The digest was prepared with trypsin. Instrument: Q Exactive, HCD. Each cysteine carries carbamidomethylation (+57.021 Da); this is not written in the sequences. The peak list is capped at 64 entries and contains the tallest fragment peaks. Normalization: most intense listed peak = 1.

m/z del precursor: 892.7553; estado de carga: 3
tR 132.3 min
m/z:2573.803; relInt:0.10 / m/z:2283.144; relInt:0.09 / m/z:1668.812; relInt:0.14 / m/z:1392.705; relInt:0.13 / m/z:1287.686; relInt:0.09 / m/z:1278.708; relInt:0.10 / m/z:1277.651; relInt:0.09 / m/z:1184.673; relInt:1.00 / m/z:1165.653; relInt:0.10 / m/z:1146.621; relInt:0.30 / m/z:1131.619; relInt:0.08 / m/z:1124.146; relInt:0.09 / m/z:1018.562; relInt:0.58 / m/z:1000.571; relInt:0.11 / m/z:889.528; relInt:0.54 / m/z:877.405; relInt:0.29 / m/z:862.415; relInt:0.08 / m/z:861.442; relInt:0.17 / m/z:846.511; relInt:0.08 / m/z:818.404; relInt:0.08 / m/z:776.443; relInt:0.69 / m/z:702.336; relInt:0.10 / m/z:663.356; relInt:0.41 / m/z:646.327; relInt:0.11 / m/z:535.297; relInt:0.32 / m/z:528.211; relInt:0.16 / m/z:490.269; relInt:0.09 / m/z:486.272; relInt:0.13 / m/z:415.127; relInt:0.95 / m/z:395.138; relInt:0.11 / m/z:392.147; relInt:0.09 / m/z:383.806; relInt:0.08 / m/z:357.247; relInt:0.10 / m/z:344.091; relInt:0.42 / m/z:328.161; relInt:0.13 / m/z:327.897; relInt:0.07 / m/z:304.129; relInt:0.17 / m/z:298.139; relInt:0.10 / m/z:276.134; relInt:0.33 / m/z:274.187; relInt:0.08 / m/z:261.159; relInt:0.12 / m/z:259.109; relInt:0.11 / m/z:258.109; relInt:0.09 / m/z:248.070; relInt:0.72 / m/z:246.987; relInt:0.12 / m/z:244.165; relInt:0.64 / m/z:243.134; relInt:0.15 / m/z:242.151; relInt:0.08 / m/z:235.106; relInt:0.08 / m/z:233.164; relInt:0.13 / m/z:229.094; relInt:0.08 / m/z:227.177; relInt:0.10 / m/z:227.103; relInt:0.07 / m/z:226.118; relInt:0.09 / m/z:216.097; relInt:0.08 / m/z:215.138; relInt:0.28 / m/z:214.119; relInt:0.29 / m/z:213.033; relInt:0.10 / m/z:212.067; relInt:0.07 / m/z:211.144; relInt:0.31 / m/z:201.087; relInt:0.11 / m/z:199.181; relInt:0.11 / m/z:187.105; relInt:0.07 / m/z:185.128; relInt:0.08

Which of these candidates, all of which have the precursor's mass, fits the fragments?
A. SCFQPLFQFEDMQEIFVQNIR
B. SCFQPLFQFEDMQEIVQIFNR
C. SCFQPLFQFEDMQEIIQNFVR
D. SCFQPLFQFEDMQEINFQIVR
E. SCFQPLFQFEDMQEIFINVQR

Chosen: C (SCFQPLFQFEDMQEIIQNFVR). b and y ions that find a matching peak: 9 for A, 9 for B, 12 for C, 10 for D and 9 for E.

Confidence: 99%
Peaks accounted for:
274.187,y2
535.297,y4
663.356,y5
776.443,y6
889.528,y7
1018.562,y8
1146.621,y9
1277.651,y10
1392.705,y11
1668.812,y13
248.070,b2
395.138,b3
646.327,y5-NH3
1000.571,y8-H2O
392.147,internal FED
486.272,internal FQPL